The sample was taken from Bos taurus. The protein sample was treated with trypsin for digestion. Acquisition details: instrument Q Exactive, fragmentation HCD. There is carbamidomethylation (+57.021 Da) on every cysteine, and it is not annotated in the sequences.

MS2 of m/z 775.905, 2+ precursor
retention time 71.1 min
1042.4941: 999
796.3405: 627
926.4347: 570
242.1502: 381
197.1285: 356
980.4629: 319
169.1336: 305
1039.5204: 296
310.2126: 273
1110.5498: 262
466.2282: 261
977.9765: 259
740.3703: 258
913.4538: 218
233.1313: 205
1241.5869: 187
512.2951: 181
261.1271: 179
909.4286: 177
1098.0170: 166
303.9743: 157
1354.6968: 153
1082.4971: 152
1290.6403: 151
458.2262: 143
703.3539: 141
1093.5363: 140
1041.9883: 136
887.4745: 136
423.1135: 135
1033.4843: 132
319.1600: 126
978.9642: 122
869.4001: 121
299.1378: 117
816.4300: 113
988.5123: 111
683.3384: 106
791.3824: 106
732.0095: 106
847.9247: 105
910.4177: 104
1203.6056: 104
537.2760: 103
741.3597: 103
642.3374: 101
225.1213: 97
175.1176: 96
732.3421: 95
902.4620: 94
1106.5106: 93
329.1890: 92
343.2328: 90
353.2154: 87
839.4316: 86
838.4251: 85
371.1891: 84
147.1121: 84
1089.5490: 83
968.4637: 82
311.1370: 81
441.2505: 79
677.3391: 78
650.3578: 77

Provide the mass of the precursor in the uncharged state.
Result 1549.795 Da; calc: (m/z − 1.00728) × 2.

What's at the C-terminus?
R, arginine.

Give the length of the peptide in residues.
16 residues in total.

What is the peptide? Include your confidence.
PVLMALGEGPGAEGPR
ID confidence: almost certain
Close rivals: -

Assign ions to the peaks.
- a2, 169.1336
- y1, 175.1176
- b2, 197.1285
- ALG internal, 242.1502
- b3, 310.2126
- y3, 329.1890
- ALGE internal, 371.1891
- b4, 441.2505
- b5, 512.2951
- y7, 683.3384
- y8, 740.3703
- y9, 869.4001
- y10, 926.4347
- y11, 1039.5204
- y12-NH3, 1093.5363
- y12, 1110.5498
- y13, 1241.5869
- y14, 1354.6968

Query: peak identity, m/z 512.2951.
m/z 512.2951 represents b5, namely the first 5 residues (PVLMA), charge 1+.

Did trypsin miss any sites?
The peptide contains none.